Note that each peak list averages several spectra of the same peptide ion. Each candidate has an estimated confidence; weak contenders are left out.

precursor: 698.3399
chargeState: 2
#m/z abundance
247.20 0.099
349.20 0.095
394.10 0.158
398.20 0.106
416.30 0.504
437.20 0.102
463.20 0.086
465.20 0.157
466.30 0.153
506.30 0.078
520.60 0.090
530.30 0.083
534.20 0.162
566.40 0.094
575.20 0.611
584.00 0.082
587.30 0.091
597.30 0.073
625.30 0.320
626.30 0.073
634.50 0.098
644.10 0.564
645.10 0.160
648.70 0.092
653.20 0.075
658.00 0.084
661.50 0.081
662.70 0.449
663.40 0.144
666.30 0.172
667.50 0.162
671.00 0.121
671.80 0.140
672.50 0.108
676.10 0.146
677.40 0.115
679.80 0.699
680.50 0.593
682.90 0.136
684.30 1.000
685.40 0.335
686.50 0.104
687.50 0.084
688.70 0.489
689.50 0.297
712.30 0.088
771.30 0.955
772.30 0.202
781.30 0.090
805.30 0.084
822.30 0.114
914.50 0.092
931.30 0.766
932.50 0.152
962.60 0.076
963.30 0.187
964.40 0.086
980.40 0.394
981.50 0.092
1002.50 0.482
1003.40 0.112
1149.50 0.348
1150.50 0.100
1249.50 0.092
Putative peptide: VFFAC[+57.0215]SPGNPTAK - high, 99%
Modifications: carbamidomethylation on C5
Elemental formula: C63H94N16O18S
Bond coverage: 10 of 12
Species: Schizosaccharomyces pombe
Order not fixed by the main ion series: P10-A12
Fragment matches:
247.20  b2
394.10  b3
398.20  y4-H2O
416.30  y4
437.20  a4
465.20  b4
530.30  y5
575.20  y11^2+
587.30  y6
597.30  a5
625.30  b5
626.30  b5 iso1
648.70  y12^2+
666.30  y7-H2O
684.30  y7
685.40  y7 iso1
712.30  b6
771.30  y8
772.30  y8 iso1
931.30  y9
962.60  b9-H2O
963.30  b9-NH3
964.40  b9-NH3 iso1
980.40  b9
981.50  b9 iso1
1002.50  y10
1003.40  y10 iso1
1149.50  y11
1150.50  y11 iso1
1249.50  b12

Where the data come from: Sample species: Schizosaccharomyces pombe. The spectra were recorded with CID fragmentation. Fragment tolerance: 0.5 m/z.